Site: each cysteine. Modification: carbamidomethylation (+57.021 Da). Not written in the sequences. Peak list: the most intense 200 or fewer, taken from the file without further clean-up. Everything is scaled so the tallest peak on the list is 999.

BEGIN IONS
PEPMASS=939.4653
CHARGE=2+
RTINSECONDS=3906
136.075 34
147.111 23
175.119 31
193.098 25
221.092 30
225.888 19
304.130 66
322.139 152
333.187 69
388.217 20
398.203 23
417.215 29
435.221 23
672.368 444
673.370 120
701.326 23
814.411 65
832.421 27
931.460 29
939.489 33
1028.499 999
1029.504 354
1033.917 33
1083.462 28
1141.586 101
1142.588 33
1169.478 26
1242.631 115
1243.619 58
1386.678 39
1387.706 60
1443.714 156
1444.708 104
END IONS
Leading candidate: GYTLGGSTLPGSDPIEASR
Confidence: very high, 99%
Modified residues: none
Elemental formula: C80H128N22O30
Monoisotopic mass: 1876.9167 Da
Error: -0.3 ppm
Intensity explained: 87%
Bond coverage: 10 of 18
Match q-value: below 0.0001
Protein match: Rhomboid-like protein 19 (LOC101259931, A0A3Q7G0L3)
Species: Solanum lycopersicum
Precursor neutral mass: 1876.916 Da
Order not fixed by the main ion series: G1-Y2, G6-S7, P10-D13, P14-E16, A17-S18
Peak assignments: 175.119 y1; 333.187 y3; 672.368 y6; 1028.499 y10; 1141.586 y11; 1242.631 y12; 1386.678 y14; 1443.714 y15; 221.092 b2; 322.139 b3; 435.221 b4; 304.130 b3-18; 417.215 b4-18; 832.421 b9-18; 193.098 a2; 136.075 immonium Y; 673.370 y6 13C; 1029.504 y10 13C; 1142.588 y11 13C; 1444.708 y15 13C

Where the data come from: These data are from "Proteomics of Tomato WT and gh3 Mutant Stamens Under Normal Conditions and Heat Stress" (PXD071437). The sample material stems from Solanum lycopersicum. Sample conditions: strain: Micro-Tom; material: stamens from 10 mm floral buds. Peptides were produced with trypsin as the protease. The mass spectrometer used for acquisition was Q Exactive.